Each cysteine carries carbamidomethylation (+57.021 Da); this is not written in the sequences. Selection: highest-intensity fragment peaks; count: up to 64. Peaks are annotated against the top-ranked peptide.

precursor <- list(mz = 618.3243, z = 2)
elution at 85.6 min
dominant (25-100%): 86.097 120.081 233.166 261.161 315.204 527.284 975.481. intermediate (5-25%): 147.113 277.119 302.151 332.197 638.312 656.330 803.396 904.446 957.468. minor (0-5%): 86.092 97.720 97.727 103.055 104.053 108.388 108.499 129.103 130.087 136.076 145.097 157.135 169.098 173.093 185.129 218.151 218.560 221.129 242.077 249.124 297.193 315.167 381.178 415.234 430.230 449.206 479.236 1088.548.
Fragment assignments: y_1 = 147.113 | y_2 = 218.151 | y_3 = 315.204 | y_4 = 430.230 | y_5 = 527.284 | y_6 = 656.330 | y_7 = 803.396 | y_8 = 904.446 | y_9 = 975.481 | b_2 = 261.161 | b_3 = 332.197 | y_1-H2O = 129.103 | y_1-NH3 = 130.087 | y_3-H2O = 297.193 | y_6-H2O = 638.312 | y_9-H2O = 957.468 | y_9-H2O++ = 479.236 | b_4-H2O = 415.234 | a_2 = 233.166 | int AT-CO = 145.097 | int LA-CO = 157.135 | int PA = 169.098 | int AT = 173.093 | int LA = 185.129 | int TF-CO = 221.129 | int TF = 249.124 | int FE = 277.119 | int PDPA = 381.178 | int ATFE = 449.206 | imm(L/I) = 86.097 | imm(F) = 120.081
Top candidate: FLATFEPDPAK, probability 99%
Modifications: none | Formula: C59H86N12O17 | Error: +8.6 ppm | Explained intensity: 95% | Bonds covered: 9 of 10 | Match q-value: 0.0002 | Order not fixed by the main ion series: F1-L2

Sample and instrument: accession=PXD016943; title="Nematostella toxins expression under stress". Sample origin: Nematostella vectensis. Sample conditions: material: whole polyps (3 females pooled); strain: North Carolina population; treatment: control (20 °C, normal conditions). Protease for the digest: trypsin. Mass spectrometer Q Exactive, fragmentation HCD.